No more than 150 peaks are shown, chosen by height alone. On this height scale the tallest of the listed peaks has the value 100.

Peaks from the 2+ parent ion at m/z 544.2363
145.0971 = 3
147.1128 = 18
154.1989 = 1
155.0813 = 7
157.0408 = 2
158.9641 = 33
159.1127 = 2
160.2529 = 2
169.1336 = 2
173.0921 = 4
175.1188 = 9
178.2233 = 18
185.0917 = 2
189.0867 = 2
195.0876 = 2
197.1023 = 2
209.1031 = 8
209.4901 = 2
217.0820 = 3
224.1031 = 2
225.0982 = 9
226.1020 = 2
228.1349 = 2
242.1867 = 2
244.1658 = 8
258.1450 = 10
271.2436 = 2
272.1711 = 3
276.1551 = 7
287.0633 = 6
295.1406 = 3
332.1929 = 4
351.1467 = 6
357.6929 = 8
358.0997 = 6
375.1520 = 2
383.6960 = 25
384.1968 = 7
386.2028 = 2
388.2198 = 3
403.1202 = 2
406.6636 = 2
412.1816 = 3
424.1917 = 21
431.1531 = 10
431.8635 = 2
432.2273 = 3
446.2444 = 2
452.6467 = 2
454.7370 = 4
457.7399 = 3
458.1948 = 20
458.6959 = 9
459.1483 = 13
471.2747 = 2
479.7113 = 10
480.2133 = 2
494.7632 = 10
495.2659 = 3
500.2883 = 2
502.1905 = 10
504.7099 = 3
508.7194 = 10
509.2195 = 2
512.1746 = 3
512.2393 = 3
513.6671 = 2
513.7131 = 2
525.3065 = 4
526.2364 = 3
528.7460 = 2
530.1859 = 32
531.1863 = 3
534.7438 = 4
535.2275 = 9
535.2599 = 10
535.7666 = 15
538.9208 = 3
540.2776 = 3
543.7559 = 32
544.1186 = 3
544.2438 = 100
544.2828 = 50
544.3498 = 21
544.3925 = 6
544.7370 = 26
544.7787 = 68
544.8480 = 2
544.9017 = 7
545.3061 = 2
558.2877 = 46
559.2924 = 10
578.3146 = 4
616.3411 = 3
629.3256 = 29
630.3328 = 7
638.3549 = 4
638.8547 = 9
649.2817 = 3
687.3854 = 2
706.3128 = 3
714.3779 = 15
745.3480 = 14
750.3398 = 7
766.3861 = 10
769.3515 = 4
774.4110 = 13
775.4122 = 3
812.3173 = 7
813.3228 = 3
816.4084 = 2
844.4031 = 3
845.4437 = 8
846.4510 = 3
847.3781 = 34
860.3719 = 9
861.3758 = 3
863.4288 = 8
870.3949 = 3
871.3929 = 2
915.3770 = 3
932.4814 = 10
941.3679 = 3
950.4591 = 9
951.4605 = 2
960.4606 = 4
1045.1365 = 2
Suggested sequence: ATC[Methylthio]HAPGQEK, near certain, 99%
Modifications: methylthio (MMTS) blocking on C3; Calculated monoisotopic mass: 1086.4586 Da; Error: -0.6 ppm; Explained intensity: 30%; From protein: Zinc finger CCCH domain-containing protein 13 (Zc3h13, E9Q784); Residues: 1702-1711
Ions assigned:
558.2877: y5
530.1859: b5
629.3256: y6
383.6960: y7^2
458.1948: y8^2
147.1128: y1
459.1483: b4
258.1450: y2-H2O
502.1905: a5
766.3861: y7
431.1531: a4
508.7194: y9^2
559.2924: y5 13C
535.2275: prec-H2O^2
458.6959: y8^2 13C
276.1551: y2
630.3328: y6 13C
384.1968: y7^2 13C
155.0813: b2-H2O
812.3173: b8
358.0997: int(C[Methylthio]HA)
173.0921: b2
512.1746: b5-H2O
531.1863: b5 13C
145.0971: a2
540.2776: y5-H2O
915.3770: y8
813.3228: b8 13C
941.3679: b9
412.1816: int(PGQE)
406.6636: b8^2
386.2028: y3-H2O
509.2195: y9^2 13C

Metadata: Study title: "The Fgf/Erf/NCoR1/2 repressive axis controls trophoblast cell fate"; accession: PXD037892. The sample was prepared from Mus musculus. Experimental condition: strain: TSGFP trophoblast stem cell line; material: trophoblast stem cells; genotype: Tbl1x-3xFlag overexpression; treatment: PD0325901; dose: 3 µM; extract: anti-FLAG co-immunoprecipitation of nuclear extract, on-bead digest; method: Orbitrap Fusion Lumos. Protein digestion was performed with trypsin. MS2 fragmentation method: HCD.